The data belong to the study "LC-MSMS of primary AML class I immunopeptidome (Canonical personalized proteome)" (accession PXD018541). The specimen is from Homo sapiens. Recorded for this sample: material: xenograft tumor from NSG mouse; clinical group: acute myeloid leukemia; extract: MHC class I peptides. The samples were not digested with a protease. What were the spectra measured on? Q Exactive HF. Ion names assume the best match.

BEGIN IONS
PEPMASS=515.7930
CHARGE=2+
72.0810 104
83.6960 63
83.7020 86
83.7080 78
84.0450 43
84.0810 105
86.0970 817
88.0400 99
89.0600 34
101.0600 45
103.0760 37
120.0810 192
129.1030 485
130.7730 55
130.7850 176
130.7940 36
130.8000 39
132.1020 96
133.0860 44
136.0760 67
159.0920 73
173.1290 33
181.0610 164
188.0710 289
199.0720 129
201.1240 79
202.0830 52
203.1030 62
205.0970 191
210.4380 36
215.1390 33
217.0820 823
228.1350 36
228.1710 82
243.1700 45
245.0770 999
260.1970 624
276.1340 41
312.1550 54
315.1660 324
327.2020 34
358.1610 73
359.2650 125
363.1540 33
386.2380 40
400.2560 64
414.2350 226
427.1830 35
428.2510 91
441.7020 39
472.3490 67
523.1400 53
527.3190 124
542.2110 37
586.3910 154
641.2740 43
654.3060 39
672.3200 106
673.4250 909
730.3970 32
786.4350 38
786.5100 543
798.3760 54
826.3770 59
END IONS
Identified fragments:
245.0770 b2
673.4250 y6
217.0820 a2
86.0970 imm. L/I
260.1970 y2
786.5100 y7
315.1660 internal ISN
414.2350 internal SNLV
586.3910 y5
359.2650 y3
672.3200 b6
84.0810 imm. K-NH3
72.0810 imm. V
88.0400 a1
132.1020 y1
428.2510 internal ISNL
228.1710 internal VK
201.1240 internal IS
358.1610 b3
472.3490 y4
202.0830 internal SN
243.1700 y2-NH3
84.0450 imm. E-H2O
654.3060 b6-H2O
542.2110 b5-NH3
228.1350 internal NL
427.1830 b4-H2O
327.2020 internal NLV
173.1290 internal IS-CO
Best match: DEISNLVKL (99%)
Elemental formula: C45H79N11O16 | Calculated mass: 1029.5706 Da | Error: +0.8 ppm | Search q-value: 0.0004 | Protein: Acetyl-CoA carboxylase 1 (ACACA, Q13085) | Location: 31-39 | Residues whose order the peaks leave open: D1-E2